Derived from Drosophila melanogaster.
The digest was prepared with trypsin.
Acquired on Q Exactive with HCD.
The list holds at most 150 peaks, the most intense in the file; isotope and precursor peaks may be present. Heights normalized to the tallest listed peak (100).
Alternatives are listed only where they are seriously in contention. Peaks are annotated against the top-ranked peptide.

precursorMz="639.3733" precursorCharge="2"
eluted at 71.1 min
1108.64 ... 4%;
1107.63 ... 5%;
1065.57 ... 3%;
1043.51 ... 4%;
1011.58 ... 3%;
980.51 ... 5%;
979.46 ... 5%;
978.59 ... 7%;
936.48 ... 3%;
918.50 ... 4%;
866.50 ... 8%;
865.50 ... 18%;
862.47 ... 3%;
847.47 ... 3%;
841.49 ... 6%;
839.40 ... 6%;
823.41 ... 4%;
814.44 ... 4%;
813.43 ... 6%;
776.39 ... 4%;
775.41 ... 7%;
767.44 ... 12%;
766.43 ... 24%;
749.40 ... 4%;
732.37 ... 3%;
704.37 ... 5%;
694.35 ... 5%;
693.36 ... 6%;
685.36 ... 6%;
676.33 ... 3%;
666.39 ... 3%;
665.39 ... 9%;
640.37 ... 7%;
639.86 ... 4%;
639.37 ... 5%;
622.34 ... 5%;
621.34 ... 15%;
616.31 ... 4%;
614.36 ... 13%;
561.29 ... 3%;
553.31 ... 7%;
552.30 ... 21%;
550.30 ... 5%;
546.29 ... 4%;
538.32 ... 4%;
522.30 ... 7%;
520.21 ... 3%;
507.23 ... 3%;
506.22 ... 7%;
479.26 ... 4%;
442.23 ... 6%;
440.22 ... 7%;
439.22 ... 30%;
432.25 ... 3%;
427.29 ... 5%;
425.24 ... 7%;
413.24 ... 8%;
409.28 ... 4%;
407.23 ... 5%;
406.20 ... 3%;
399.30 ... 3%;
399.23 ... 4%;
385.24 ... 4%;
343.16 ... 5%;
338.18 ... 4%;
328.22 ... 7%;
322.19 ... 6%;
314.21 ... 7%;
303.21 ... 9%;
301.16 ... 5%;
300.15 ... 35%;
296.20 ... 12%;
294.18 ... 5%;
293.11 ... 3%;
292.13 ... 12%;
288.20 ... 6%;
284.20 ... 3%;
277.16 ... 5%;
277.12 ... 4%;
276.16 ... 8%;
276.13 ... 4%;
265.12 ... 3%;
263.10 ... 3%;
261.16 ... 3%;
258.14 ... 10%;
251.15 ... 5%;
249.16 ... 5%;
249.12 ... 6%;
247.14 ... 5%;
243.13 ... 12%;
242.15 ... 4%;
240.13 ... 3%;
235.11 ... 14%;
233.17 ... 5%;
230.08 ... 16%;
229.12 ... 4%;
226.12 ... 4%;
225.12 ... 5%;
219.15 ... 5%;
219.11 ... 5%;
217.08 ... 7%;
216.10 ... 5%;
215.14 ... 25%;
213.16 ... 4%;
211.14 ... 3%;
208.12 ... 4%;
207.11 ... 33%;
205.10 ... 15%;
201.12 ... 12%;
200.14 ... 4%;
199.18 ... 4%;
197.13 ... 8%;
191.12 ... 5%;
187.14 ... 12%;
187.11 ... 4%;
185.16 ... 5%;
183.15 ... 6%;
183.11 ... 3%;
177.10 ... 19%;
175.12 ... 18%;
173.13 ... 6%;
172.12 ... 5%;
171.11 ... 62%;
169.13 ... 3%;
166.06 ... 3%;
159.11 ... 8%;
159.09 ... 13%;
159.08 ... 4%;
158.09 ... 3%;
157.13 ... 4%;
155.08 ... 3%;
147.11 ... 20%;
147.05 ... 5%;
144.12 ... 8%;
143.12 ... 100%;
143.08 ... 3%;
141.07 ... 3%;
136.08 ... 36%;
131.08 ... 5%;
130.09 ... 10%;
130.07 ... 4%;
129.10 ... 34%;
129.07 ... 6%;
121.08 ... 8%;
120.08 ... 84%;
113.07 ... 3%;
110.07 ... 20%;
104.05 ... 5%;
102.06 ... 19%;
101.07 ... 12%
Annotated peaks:
- 147.11: y1 +K
- 276.16: y2 +E
- 439.22: y3 +Y
- 552.30: y4 +I
- 665.39: y5 +I
- 766.43: y6 +T
- 865.50: y7 +V
- 978.59: y8 +L
- 1107.63: y9 +E
- 171.11: b2 +GI
- 300.15: b3 +E
- 413.24: b4 +L
- 129.10: y1-H2O
- 130.09: y1-NH3
- 258.14: y2-H2O
- 143.12: a2
- 385.24: a4
- 639.37: prec^2
- 296.20: int LVT-H2O
- 314.21: int LVT
- 328.22: int TII
- 406.20: int IYE
- 427.29: int LVTI
- 102.06: E immonium
- 136.08: Y immonium
- 144.12: a2 iso1
- 172.12: b2 iso1
- 301.16: b3 iso1
- 440.22: y3 iso1
- 553.31: y4 iso1
- 666.39: y5 iso1
- 767.44: y6 iso1
- 866.50: y7 iso1
- 1108.64: y9 iso1
Candidate: GIELVTIIYEK, probability 99%
Modified residues: none; Calculated mass: 1276.7279 Da; Error: +3.3 ppm; Share of listed intensity explained: 41%; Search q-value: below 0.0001; Precursor neutral mass: 1276.732 Da; Order not fixed by the main ion series: G1-I2